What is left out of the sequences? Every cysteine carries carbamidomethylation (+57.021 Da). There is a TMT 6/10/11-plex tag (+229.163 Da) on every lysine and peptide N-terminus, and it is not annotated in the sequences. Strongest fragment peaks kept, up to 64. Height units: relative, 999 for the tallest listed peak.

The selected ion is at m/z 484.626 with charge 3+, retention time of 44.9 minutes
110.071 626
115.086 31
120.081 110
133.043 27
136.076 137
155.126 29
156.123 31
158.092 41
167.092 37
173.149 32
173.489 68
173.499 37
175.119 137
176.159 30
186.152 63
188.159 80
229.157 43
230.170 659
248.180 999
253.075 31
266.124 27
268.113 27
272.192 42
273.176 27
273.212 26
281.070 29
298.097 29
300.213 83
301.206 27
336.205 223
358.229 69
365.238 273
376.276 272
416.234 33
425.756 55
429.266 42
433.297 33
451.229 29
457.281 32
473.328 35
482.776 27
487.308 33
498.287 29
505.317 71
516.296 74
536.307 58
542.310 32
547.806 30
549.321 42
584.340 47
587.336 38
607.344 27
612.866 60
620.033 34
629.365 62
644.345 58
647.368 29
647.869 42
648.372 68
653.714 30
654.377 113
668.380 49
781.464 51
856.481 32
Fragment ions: whole tag 230.170; y(1) 376.276; b(4)++ 336.205; immonium Y 136.076; b(4)-NH3 654.377; y(2) 505.317; y(4) 781.464; y(3) 668.380; b(2)++ 229.157; y(2)-H2O 487.308; y(6)++ 498.287; b(1) 301.206; a(1) 273.212
Candidate sequences: {"ARVDIYEK": "99%"}
PTMs: only the fixed ones | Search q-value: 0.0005 | Order taken from the database: V3-D4

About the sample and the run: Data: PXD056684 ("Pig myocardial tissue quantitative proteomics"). Species of origin: Sus scrofa domesticus. Sample conditions: strain: Large White; material: myocardial tissue. The proteins had been digested by trypsin. Instrument = Orbitrap Fusion; fragmentation = HCD.